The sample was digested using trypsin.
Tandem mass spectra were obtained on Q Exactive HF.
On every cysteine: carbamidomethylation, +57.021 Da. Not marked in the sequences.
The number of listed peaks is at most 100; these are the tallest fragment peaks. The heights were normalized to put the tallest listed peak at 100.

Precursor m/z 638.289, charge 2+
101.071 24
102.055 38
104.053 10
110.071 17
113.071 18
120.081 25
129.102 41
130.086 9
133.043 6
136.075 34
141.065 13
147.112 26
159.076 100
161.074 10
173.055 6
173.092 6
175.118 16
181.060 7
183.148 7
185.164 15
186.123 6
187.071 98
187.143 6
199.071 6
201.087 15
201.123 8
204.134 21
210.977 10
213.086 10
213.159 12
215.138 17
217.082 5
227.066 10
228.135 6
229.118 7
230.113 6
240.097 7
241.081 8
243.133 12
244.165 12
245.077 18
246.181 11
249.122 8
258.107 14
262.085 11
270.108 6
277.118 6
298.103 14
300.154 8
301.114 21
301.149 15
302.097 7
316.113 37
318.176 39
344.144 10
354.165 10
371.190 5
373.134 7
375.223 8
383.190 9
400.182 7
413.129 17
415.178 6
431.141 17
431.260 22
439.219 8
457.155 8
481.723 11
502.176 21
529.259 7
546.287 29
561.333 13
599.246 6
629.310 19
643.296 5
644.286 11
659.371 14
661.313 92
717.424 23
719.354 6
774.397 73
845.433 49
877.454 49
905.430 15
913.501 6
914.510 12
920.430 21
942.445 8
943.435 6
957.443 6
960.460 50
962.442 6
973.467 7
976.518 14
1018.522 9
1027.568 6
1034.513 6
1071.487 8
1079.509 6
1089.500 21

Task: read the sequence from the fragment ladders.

Given a precursor m/z of 638.289 and a charge of 2+, the neutral mass equals 1274.563 Da.

The y-ion series, read from the C-terminus, with a start of 19.018 (water plus a proton):
y1 147.112: +128.094 = K
y2 204.134: +57.022 = G
y3 318.176: +114.042 = N
y4 431.260: +113.084 = L/I
y5 546.287: +115.027 = D
y6 661.313: +115.026 = D
y7 774.397: +113.084 = L/I
y8 845.433: +71.036 = A
y9 960.460: +115.027 = D
y10 1089.500: +129.040 = E
Delta (MH+ - last y): 186.07 = a gap consistent with W, or A + D, or E + G

Start at 1.007 (a proton) and follow the b series from the N-terminus:
b(n) 187.071: +186.064 = a gap consistent with W, or A + D, or E + G
b(n) 316.113: +129.042 = E
b(n) 431.141: +115.028 = D
b(n) 502.176: +71.035 = A

From these steps alone: [gap 186.064]EDALDDLNGK. L = Leu or Ile.

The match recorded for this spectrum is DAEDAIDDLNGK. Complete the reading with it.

The gap of 186.064 is DA, calculated 186.064.
Whole peptide: calculated 1274.563 Da, measured 1274.563.

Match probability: 0.99
Matched peaks:
* 147.11 = y1
* 204.13 = y2
* 318.18 = y3
* 431.26 = y4
* 546.29 = y5
* 661.31 = y6
* 774.40 = y7
* 845.43 = y8
* 960.46 = y9
* 1089.50 = y10
* 187.07 = b2
* 316.11 = b3
* 431.14 = b4
* 502.18 = b5
* 129.10 = y1-H2O
* 130.09 = y1-NH3
* 186.12 = y2-H2O
* 301.15 = y3-NH3
* 529.26 = y5-NH3
* 643.30 = y6-H2O
* 644.29 = y6-NH3
* 942.45 = y9-H2O
* 943.44 = y9-NH3
* 1071.49 = y10-H2O
* 298.10 = b3-H2O
* 413.13 = b4-H2O
* 159.08 = a2
* 173.09 = AE-CO internal
* 201.09 = AE internal
* 201.12 = ID-CO internal
* 217.08 = ED-CO internal
* 227.07 = ED-H2O internal
* 228.14 = LN internal
* 229.12 = ID internal
* 245.08 = ED internal
* 300.15 = DAI internal
* 344.14 = IDD internal
* 400.18 = DLNG internal
* 415.18 = DAID internal
* 102.06 = E immonium